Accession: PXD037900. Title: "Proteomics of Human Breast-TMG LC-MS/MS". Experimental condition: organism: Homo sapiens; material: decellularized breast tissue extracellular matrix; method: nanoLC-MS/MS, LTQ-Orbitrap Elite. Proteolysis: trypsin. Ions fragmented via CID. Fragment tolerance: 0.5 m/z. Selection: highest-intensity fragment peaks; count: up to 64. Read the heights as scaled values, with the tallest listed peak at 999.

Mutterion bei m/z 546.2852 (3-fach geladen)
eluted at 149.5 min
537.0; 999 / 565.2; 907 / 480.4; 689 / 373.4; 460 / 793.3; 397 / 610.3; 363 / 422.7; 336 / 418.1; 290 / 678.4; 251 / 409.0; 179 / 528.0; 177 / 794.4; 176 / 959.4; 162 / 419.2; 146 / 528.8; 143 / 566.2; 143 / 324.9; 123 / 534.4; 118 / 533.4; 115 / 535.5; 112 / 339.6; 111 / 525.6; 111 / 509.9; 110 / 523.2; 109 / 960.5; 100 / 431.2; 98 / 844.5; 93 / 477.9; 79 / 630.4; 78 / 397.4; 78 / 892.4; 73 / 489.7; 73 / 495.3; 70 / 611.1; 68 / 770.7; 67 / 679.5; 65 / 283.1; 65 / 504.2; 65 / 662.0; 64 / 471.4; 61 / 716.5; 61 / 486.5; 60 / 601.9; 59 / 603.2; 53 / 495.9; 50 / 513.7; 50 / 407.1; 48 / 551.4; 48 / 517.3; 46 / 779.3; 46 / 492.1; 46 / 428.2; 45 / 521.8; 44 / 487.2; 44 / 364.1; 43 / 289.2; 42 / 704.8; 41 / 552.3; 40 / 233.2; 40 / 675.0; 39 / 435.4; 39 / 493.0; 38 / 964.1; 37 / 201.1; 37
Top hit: QTHLAPPVDIFENR (prob. 99%)
Modifications: none | Precursor error: -1.9 ppm | Intensity explained: 68% | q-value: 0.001 | Neutral mass: 1635.834 Da
Peaks accounted for:
* 289.2 = y_2
* 418.1 = y_3
* 565.2 = y_4
* 678.4 = y_5
* 339.6 = y_5^2+
* 793.3 = y_6
* 892.4 = y_7
* 495.3 = y_8^2+
* 551.4 = b_5
* 324.9 = b_6^2+
* 373.4 = b_7^2+
* 844.5 = b_8
* 422.7 = b_8^2+
* 959.4 = b_9
* 480.4 = b_9^2+
* 537.0 = b_10^2+
* 610.3 = b_11^2+
* 675.0 = b_12^2+
* 528.0 = b_10-18^2+
* 566.2 = y_4 isotope
* 679.5 = y_5 isotope
* 794.4 = y_6 isotope
* 960.5 = b_9 isotope